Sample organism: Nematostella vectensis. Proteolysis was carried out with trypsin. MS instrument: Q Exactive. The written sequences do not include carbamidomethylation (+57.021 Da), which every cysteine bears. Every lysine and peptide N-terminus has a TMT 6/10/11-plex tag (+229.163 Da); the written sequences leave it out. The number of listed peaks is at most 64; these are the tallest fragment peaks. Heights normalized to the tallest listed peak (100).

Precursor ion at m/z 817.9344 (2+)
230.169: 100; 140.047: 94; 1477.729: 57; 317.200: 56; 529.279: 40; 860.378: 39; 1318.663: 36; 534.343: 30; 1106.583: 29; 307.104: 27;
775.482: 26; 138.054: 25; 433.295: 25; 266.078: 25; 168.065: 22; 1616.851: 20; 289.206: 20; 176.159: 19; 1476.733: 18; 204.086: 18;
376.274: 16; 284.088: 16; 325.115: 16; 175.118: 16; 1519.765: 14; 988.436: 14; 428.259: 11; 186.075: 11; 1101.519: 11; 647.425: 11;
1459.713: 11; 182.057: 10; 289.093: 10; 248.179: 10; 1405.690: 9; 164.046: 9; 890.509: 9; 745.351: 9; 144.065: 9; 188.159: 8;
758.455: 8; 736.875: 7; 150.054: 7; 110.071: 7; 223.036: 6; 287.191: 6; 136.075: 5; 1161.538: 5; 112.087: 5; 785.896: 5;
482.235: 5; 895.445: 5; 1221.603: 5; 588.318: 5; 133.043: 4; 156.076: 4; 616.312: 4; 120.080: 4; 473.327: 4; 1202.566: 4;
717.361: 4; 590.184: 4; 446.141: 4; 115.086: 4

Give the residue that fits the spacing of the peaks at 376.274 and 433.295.
The difference is 57.021, which corresponds to glycine (G), residue mass 57.021.

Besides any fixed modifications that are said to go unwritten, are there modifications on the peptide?
Modifications to report: none.

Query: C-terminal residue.
Lysine, i.e. K.

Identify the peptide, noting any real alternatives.
SPDSEDQLTGK
Certainty: 0.99

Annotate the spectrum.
{"376.274": "y1", "433.295": "y2", "534.343": "y3", "647.425": "y4", "775.482": "y5", "890.509": "y6", "1106.583": "y8", "1221.603": "y9", "1318.663": "y10", "317.200": "b1", "529.279": "b3", "616.312": "b4", "745.351": "b5", "860.378": "b6", "988.436": "b7", "1101.519": "b8", "1202.566": "b9", "758.455": "y5-17", "289.206": "a1", "588.318": "a4", "717.361": "a5", "230.169": "cleaved tag"}

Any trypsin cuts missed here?
Zero.

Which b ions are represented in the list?
b1, b3, b4, b5, b6, b7, b8 and b9.

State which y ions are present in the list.
y1, y2, y3, y4, y5, y6, y8, y9 and y10.